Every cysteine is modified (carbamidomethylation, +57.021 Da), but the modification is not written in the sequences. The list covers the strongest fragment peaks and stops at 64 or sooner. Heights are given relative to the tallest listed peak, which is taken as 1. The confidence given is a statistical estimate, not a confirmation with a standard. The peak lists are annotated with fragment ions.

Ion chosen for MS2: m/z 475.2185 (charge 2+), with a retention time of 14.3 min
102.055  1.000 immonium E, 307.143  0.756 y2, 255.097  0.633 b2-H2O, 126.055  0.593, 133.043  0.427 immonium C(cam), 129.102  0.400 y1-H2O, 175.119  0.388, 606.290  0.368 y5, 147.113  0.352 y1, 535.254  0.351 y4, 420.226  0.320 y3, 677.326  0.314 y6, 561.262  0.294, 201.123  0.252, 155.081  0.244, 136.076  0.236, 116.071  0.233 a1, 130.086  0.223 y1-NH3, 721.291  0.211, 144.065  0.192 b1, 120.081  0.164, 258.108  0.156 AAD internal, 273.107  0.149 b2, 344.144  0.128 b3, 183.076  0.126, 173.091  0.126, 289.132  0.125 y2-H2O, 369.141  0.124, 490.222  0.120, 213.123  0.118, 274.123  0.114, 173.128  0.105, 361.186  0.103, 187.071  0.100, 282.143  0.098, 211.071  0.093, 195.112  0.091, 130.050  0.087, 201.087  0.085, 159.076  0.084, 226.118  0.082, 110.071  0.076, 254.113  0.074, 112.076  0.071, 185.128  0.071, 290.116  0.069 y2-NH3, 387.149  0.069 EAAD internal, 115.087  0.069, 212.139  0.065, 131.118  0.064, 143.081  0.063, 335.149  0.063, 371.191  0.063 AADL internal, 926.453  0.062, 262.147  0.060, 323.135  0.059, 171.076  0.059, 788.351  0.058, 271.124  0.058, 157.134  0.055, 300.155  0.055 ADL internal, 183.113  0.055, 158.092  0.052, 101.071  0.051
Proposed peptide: [Acetyl]-TEAADLCK - 0.99
Chemical formula: C38H64N10O16S; Error: +0.2 ppm; Matched intensity: 55%; Bond coverage: 7 of 7; Species: Homo sapiens; Precursor neutral mass: 948.422 Da; Order not fixed by the main ion series: none

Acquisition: The sample originates from Homo sapiens. Sample conditions: run type: fraction series; material: post-mortem brain tissue; clinical group: dementia; fraction: ERLIC fraction 14. Peptides were produced with trypsin as the protease. Method used for fragmentation: HCD.